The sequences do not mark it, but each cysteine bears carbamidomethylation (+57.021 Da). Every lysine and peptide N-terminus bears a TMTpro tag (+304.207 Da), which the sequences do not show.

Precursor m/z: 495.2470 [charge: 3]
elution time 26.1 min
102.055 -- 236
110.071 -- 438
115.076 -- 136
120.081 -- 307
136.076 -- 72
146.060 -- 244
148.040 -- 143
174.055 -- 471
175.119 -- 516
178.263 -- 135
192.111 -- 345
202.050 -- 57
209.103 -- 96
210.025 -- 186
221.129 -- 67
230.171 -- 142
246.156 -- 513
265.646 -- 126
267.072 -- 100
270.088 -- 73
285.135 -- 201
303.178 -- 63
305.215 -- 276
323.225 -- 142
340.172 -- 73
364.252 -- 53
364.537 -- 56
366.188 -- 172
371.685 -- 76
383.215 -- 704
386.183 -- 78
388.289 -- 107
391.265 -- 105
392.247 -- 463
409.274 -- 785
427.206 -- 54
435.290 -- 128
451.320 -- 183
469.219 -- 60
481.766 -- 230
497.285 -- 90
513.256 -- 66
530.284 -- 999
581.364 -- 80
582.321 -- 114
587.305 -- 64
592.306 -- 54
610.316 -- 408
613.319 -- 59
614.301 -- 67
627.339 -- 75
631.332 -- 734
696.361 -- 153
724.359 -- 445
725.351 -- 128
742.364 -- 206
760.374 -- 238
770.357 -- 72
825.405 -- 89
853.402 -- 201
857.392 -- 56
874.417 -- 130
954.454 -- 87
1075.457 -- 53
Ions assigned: 102.06 = imm(E); 110.07 = imm(H); 120.08 = imm(F); 175.12 = y1; 192.11 = y3^2+; 209.10 = int(HA); 246.16 = y2; 265.65 = y4^2+; 285.14 = int(FH); 305.22 = intact tag; 364.25 = a1; 366.19 = y3-17; 371.69 = y6-18^2+; 383.22 = y3; 386.18 = int(TFH); 392.25 = b1; 513.26 = y4-17; 530.28 = y4; 582.32 = a2; 592.31 = b2-18; 610.32 = b2; 613.32 = y5-18; 614.30 = y5-17; 631.33 = y5; 696.36 = a3; 724.36 = b3; 742.36 = y6-18; 760.37 = y6; 825.41 = a4; 853.40 = b4; 857.39 = y7-17; 874.42 = y7; 954.45 = b5; 1075.46 = y8-17
Peptide call: SW[+31.9898]NETFHAR (strong)
Mods: dioxidation on W2 | Chemical formula: C59[13C]7H95N17[15N]2O20 | Bond coverage: 8 of 8 | Organism: Mus musculus | Observed mass: 1482.719 Da | Stretches of unproven order: none

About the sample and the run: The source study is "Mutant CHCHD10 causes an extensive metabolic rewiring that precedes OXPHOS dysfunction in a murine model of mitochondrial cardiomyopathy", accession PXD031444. The sample analysed here came from Mus musculus. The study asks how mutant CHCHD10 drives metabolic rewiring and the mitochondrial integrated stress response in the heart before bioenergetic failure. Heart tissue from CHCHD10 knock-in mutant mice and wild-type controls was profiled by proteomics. Recorded for this sample: material: heart. The protease here was trypsin. Data were collected with HCD fragmentation on Orbitrap Fusion Lumos.